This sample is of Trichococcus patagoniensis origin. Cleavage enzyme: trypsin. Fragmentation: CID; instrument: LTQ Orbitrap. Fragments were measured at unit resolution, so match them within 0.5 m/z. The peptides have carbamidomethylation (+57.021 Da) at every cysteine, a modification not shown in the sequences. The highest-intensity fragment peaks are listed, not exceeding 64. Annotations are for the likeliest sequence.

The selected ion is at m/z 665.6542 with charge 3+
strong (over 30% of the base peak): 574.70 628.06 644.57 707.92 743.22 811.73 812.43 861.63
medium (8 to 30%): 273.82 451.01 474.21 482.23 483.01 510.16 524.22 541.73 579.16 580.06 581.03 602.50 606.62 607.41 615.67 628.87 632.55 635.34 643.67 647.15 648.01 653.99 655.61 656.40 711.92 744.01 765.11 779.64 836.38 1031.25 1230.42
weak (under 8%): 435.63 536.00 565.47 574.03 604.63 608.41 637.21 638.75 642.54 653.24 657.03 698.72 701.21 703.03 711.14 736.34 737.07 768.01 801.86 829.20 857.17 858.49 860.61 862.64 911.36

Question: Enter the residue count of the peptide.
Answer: Its length is 17 residues.

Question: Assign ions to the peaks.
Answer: [(273.82, "b2"), (451.01, "y3"), (483.01, "y8^2"), (510.16, "b4"), (541.73, "y14^3"), (574.70, "y15^3"), (579.16, "y4"), (580.06, "b10^2"), (604.63, "y10-18^2"), (606.62, "b11-18^2"), (615.67, "b11^2"), (628.06, "y16^3"), (698.72, "y12-18^2"), (707.92, "y12^2"), (743.22, "y13^2"), (765.11, "y6"), (811.73, "y14^2"), (836.38, "y7"), (861.63, "y15^2"), (1031.25, "b9"), (1230.42, "b11")]

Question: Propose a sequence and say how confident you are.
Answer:
  LCVHASTFDQAVSKM(ox)ER	almost certain, 99%

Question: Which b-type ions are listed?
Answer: b2, b4, b9, b10 and b11.

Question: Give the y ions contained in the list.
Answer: y3, y4, y6, y7, y8, y12, y13, y14, y15 and y16.